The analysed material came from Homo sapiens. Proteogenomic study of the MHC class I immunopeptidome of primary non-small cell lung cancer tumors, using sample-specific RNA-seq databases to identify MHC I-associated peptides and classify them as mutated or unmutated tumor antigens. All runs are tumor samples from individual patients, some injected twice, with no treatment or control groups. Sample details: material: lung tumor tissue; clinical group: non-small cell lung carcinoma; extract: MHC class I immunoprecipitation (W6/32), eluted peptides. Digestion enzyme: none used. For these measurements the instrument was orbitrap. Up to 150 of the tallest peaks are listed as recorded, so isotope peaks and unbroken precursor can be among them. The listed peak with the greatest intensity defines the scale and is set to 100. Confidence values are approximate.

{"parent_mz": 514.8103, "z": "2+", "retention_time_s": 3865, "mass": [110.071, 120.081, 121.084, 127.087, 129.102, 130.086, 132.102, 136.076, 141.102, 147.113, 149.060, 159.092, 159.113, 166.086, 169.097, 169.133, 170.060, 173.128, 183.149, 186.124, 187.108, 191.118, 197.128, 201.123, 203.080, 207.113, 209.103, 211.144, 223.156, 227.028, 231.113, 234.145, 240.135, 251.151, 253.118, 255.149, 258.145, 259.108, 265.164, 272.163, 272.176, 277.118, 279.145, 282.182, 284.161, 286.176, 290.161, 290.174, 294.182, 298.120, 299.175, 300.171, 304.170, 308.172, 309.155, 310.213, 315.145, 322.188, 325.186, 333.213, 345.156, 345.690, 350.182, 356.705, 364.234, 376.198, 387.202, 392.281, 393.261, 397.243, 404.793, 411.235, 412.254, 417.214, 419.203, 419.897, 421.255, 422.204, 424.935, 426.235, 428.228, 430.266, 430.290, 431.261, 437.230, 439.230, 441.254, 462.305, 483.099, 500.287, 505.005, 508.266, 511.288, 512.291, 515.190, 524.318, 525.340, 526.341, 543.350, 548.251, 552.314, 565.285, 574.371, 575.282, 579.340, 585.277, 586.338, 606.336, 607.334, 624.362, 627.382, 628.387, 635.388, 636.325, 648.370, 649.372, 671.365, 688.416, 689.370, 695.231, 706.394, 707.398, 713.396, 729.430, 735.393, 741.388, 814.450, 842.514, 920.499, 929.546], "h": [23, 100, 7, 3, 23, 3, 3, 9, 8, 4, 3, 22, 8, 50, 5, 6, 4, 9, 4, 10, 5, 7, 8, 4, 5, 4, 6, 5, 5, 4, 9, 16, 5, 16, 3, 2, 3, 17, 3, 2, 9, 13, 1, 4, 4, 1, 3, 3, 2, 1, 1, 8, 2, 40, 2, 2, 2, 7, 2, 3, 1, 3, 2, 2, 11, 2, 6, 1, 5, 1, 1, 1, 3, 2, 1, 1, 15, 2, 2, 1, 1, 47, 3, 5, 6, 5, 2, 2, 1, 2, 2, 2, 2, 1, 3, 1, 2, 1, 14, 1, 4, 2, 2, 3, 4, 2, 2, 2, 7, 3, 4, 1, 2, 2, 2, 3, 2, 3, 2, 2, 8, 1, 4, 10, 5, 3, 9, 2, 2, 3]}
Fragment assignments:
* 129.102 = y1-H2O
* 130.086 = y1-NH3
* 147.113 = y1
* 159.092 = imm W
* 159.113 = a2
* 169.097 = b2-H2O
* 187.108 = b2
* 234.145 = y2
* 272.176 = y5^2
* 282.182 = b3-H2O
* 284.161 = internal-PVS
* 310.213 = internal-LPV
* 333.213 = y3
* 356.705 = y6-NH3^2
* 387.202 = internal-SLW
* 397.243 = internal-LPVS
* 412.254 = y4-H2O
* 430.266 = y4
* 500.287 = internal-SLWL
* 525.340 = y5-H2O
* 526.341 = y5-H2O M+1
* 543.350 = y5
* 729.430 = y6
* 842.514 = y7
* 929.546 = y8
Top hit: VSLWLPVSK (confidence 0.99)
Chemical formula: C50H81N11O12
Error: -0.6 ppm
Matched intensity: 25%
Bonds covered: 8 of 8
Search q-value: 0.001
Precursor neutral mass: 1027.606 Da
Residues the ladder does not order: none